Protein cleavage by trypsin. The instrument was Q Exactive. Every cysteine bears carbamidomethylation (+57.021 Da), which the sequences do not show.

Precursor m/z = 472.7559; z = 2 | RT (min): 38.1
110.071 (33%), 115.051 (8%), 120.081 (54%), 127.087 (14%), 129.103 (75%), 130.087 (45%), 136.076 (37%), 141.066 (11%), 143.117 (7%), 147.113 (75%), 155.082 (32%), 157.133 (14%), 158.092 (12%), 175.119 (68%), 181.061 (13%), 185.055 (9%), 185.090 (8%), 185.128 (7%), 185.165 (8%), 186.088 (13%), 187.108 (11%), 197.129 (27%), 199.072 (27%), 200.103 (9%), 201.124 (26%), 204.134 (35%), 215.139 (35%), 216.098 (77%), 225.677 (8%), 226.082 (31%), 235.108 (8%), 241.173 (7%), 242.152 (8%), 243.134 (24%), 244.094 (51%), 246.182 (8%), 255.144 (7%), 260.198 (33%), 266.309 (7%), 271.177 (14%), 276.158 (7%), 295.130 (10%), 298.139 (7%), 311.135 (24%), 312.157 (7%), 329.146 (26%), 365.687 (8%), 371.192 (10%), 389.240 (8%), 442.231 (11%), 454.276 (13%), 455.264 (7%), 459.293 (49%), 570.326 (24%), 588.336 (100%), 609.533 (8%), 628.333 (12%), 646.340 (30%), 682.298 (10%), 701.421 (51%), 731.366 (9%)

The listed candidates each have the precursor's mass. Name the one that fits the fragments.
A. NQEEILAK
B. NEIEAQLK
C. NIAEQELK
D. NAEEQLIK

Result: B, NEIEAQLK.

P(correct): 99%
Ion assignments: 147.113: y1 | 260.198: y2 | 459.293: y4 | 588.336: y5 | 701.421: y6 | 244.094: b2 | 129.103: y1-H2O | 130.087: y1-NH3 | 570.326: y5-H2O | 226.082: b2-H2O | 216.098: a2 | 311.135: EAQ-H2O internal | 329.146: EAQ internal | 442.231: IEAQ internal